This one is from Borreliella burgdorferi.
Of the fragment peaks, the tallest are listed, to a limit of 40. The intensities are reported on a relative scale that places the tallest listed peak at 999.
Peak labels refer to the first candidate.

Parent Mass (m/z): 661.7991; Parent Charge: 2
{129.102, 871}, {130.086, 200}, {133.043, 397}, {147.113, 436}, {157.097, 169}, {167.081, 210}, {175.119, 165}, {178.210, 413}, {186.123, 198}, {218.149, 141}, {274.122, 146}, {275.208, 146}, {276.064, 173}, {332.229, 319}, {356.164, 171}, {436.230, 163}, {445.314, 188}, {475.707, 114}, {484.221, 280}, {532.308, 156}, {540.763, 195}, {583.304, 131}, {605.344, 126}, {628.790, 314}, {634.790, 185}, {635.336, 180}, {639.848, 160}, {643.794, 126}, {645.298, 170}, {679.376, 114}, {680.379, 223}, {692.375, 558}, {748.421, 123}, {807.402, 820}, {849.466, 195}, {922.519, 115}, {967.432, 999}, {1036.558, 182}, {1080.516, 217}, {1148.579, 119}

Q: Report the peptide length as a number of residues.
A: Residue count: 11.

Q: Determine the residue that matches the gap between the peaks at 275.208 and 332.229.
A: Observed difference: 57.021. Matching residue: glycine (G). Residue mass: 57.021.

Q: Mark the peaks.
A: 147.113 = y1 | 275.208 = y2 | 332.229 = y3 | 445.314 = y4 | 605.344 = y5 | 692.375 = y6 | 807.402 = y7 | 967.432 = y8 | 484.221 = y8²⁺ | 1080.516 = y9 | 540.763 = y9²⁺ | 356.164 = b3 | 129.102 = y1-H2O | 130.086 = y1-NH3 | 475.707 = y8-NH3²⁺ | 186.123 = int(GK) | 274.122 = int(LC(+57.02)) | 276.064 = int(C(+57.02)D) | 133.043 = imm C(cam)

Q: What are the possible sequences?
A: (-17.03)-QMLC(+57.02)DSC(+57.02)LGKK (99%)